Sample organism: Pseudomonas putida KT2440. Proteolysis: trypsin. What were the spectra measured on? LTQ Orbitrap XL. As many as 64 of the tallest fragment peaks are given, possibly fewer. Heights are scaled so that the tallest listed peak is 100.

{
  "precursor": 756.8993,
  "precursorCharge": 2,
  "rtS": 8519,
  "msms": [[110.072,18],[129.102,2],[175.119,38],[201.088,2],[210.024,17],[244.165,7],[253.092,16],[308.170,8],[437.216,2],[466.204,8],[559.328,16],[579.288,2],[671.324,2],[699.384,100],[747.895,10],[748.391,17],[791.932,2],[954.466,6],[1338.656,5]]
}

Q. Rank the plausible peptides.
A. DHGGVIFLDIRDR
Match confidence: 99%
Runners-up: none

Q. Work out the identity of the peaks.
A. 110.072 = imm H; 175.119 = y1; 253.092 = b2; 466.204 = b5; 559.328 = y4; 579.288 = b6; 699.384 = y12++; 747.895 = parent-H2O++; 748.391 = parent-NH3++; 954.466 = b9

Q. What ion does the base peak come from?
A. m/z 699.384 is due to y12++, that is, the last 12 residues (HGGVIFLDIRDR), charge 2+.

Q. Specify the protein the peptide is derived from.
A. Aspartate--tRNA(Asp/Asn) ligase (aspS, Q88NJ4), residues 30 to 42.

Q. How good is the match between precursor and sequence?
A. The m/z calculates to 756.8995, so the error is -0.3 ppm.

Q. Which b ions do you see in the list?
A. b2, b5, b6 and b9.